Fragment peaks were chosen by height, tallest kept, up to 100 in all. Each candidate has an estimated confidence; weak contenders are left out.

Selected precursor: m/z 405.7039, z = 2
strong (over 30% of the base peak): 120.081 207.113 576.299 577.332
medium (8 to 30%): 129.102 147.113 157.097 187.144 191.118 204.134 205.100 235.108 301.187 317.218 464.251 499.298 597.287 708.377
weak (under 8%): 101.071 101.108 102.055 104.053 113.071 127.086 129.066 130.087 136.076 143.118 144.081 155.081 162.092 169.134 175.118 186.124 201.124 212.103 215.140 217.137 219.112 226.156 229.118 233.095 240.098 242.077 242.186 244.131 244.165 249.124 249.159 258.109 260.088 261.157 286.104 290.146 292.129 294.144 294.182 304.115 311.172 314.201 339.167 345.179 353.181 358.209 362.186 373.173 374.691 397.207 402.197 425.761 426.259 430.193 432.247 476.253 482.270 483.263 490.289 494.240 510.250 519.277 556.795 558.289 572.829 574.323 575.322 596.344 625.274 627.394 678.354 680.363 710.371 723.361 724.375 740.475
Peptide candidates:
  SFGSDLGK, probability 99%
PTMs: none; Matched intensity: 49%; Cleavages seen: 7 of 7; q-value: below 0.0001; Protein: ribose-phosphate diphosphokinase (Celly_1774, F0RBH5); Taxon: Cellulophaga lytica; Neutral mass: 809.393 Da
Peaks accounted for: 101.108: imm K, 120.081: imm F, 129.102: y1-H2O, 130.087: y1-NH3, 147.113: y1, 186.124: y2-H2O, 201.124: int. DL-CO, 204.134: y2, 207.113: a2, 229.118: int. DL, 235.108: b2, 242.077: int. GSD-H2O, 260.088: int. GSD, 292.129: b3, 317.218: y3, 353.181: y7-H2O^2, 362.186: y7^2, 373.173: int. GSDL, 432.247: y4, 519.277: y5, 558.289: y6-H2O, 576.299: y6, 723.361: y7
Probably mixed in: TMIYGPK, charge 2, m/z 405.21; its peaks: 233.095: b2, 244.165: y2, 301.187: y3, 464.251: y4, 577.332: y5, 708.377: y6

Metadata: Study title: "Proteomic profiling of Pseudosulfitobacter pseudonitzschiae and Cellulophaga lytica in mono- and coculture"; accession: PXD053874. Organisms in this study: Cellulophaga lytica and Pseudosulfitobacter pseudonitzschiae. Proteolysis: trypsin. The mass spectrometer used was Orbitrap Exploris 480, with HCD as the fragmentation method.